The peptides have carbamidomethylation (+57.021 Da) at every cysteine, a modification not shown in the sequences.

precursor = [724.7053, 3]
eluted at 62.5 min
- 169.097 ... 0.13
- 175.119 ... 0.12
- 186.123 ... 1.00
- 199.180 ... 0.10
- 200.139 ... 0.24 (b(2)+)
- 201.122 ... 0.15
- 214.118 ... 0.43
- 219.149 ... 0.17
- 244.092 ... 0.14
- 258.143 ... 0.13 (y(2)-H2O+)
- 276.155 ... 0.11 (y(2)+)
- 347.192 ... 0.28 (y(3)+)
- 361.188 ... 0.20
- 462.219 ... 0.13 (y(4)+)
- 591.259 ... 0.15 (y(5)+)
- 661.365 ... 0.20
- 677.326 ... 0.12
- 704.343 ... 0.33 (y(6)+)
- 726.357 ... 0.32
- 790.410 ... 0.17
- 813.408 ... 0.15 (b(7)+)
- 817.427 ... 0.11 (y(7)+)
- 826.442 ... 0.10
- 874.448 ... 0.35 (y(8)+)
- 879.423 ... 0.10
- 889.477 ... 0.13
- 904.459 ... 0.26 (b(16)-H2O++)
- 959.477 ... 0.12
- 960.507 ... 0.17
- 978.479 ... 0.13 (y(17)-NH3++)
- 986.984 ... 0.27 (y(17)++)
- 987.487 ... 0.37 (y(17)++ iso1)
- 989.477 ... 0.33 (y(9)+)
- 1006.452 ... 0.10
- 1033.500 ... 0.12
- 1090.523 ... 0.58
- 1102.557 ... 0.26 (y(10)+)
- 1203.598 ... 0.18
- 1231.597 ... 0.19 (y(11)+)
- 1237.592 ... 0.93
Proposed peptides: {"AKNEEQLKELDGIIEDAEK": "firm"}
Theoretical neutral mass: 2171.0958 Da | Mass error: -0.8 ppm | Explained intensity: 40% | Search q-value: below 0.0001 | Protein match: 26S proteasome non-ATPase regulatory subunit 6 (100123673, A0A7M7LK01) | Position in protein: 75-93 | Taxon: Nasonia vitripennis | Stretches of unproven order: A1-K2, N3-L7, E18-K19
Apparently also in the isolation window: FVNEAVLCLQEK, charge 2, m/z 725.37; its peaks: 361.188 -> b(3)+, 677.326 -> y(5)+, 790.410 -> y(6)+, 889.477 -> y(7)+, 1203.598 -> y(10)+

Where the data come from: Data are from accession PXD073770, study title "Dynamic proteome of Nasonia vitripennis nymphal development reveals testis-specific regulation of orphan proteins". The analysed material came from Nasonia vitripennis. Protein digestion was performed with trypsin. Recorded on Q Exactive HF.